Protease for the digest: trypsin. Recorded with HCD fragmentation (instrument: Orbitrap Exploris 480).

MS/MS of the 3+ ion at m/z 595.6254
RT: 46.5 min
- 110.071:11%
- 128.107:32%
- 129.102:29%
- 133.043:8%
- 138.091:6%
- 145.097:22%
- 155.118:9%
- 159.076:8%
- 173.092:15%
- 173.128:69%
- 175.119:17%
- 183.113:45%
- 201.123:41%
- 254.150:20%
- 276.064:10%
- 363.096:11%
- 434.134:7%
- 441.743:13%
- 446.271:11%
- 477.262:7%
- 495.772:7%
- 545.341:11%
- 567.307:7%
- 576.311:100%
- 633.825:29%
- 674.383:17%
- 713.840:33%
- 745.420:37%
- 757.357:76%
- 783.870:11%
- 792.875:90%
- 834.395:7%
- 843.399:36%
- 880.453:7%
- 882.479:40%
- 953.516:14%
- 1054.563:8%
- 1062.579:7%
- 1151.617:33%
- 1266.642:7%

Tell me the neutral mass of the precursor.
Result 1783.854 Da; calc: (m/z − 1.00728) × 3.

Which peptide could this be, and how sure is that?
VTASC(+57.02)DPTAHAEVSAIR, 99%

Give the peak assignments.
{"110.071": "Imm-H", "133.043": "Imm-C(cam)", "145.097": "int TA-CO", "159.076": "int AS", "173.092": "int TA", "173.128": "a2", "175.119": "y1", "183.113": "b2-H2O", "201.123": "b2", "254.150": "b3-H2O", "276.064": "int C(+57.02)D", "363.096": "int SC(+57.02)D", "434.134": "int ASC(+57.02)D", "441.743": "y8^2", "446.271": "y4", "477.262": "y9^2", "545.341": "y5", "567.307": "y11-H2O^2", "576.311": "y11^2", "633.825": "y12^2", "674.383": "y6", "713.840": "y13^2", "745.420": "y7", "757.357": "y14^2", "783.870": "y15-H2O^2", "792.875": "y15^2", "834.395": "y16-H2O^2", "843.399": "y16^2", "882.479": "y8", "953.516": "y9", "1054.563": "y10", "1151.617": "y11", "1266.642": "y12"}

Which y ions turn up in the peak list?
y1, y4, y5, y6, y7, y8, y9, y10, y11, y12, y13, y14, y15 and y16.

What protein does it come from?
Guanine deaminase (guaD, A0A6N2SRF5, Bacteroides intestinalis), residues 43 to 59 (shared; other genes: 7).

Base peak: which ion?
The ion y11^2 gives the peak at m/z 576.311; it corresponds to the last 11 residues (PTAHAEVSAIR), charge 2+.